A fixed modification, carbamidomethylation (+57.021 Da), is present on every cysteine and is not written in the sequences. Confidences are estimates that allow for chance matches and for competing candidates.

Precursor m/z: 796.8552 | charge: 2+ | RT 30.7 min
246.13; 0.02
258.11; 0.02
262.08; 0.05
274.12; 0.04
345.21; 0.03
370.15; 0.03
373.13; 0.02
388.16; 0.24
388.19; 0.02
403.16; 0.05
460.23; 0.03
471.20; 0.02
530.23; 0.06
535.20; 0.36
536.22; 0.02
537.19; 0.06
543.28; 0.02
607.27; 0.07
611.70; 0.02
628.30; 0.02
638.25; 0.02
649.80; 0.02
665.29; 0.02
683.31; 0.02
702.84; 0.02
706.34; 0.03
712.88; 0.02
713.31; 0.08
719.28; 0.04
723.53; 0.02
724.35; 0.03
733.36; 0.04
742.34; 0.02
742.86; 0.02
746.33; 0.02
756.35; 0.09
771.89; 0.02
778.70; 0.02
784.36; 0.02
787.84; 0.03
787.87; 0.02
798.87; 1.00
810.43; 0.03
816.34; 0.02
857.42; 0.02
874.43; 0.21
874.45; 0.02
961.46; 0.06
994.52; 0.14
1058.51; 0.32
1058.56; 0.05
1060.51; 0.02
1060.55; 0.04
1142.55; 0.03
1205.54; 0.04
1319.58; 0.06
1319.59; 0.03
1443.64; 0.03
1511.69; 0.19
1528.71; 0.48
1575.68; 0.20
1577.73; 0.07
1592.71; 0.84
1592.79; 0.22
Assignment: CLNM(ox)PSPAVM(ox)DPTK (near certain)
Modifications: oxidation on M4 and oxidation on M10
Cleavages seen: 10 of 13
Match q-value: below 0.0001
Source protein: Apolipoprotein M (A0A8D0AQM8)
Measured neutral mass: 1591.696 Da
Annotated peaks: y3 345.21, y4 460.23, y5 607.27, y6 706.34, y8 874.43, y9 961.46, y10 1058.51, y11 1205.54, y12 1319.59, b2 274.12, b3 388.16, b4 535.20, b6 719.28, b7 816.34, y5-CH4SO 543.28, y8-CH4SO 810.43, y8-NH3 857.42, y10-CH4SO 994.52, b3-H2O 370.15, b4-CH4SO 471.20, a2 246.13, precursor-H2O²⁺ 787.84, precursor 1592.71

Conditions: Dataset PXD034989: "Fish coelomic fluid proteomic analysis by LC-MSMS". Proteins were digested with trypsin. Measurements were performed with timsTOF Pro as the instrument.